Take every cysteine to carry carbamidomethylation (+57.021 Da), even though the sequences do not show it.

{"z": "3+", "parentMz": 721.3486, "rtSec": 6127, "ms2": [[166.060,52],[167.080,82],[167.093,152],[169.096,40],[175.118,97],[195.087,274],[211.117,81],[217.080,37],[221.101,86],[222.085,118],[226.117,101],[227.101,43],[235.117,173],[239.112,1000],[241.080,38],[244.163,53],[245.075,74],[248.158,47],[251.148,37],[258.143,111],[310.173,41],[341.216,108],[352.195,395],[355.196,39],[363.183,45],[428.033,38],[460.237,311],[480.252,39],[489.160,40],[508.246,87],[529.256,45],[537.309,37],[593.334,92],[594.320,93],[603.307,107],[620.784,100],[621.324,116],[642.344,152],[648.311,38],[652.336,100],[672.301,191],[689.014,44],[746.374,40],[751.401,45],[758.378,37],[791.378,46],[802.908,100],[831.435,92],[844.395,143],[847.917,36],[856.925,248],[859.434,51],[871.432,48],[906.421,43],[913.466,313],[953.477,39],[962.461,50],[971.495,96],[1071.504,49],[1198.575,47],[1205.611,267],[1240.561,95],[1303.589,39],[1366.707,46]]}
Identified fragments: y3 at 363.18 | y4 at 460.24 | y11 at 1303.59 | y16++ at 962.46 | b2 at 239.11 | b3 at 352.20 | b5 at 594.32 | b7 at 859.43 | y2-H2O at 258.14 | y5-H3PO4 at 529.26 | y6-H3PO4 at 642.34 | y9-H3PO4 at 971.50 | y11-H3PO4 at 1205.61 | y11-H3PO4++ at 603.31 | y15-H3PO4++ at 856.93 | y16-H3PO4++ at 913.47 | b2-H2O at 221.10 | b14-H3PO4++ at 802.91 | a2 at 211.12 | internal SE at 217.08 | internal HP at 235.12 | internal HI at 251.15 | internal LEQH at 508.25
ID: THILEQHPHTLDLS(ph)PSEK
Posterior probability: 99%
Other candidates: none in contention
Modified residues: phosphorylation on S14 | Formula: C91H145N26O33P | Theoretical neutral mass: 2161.0205 Da | Precursor mass error: +1.6 ppm | Intensity explained: 57% | Bond coverage: 6 of 17 | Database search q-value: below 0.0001

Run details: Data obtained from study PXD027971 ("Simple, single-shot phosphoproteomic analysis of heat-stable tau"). Species in the dataset: Macaca mulatta and Rattus norvegicus. Enzyme: trypsin. Tandem mass spectra were obtained on Q Exactive.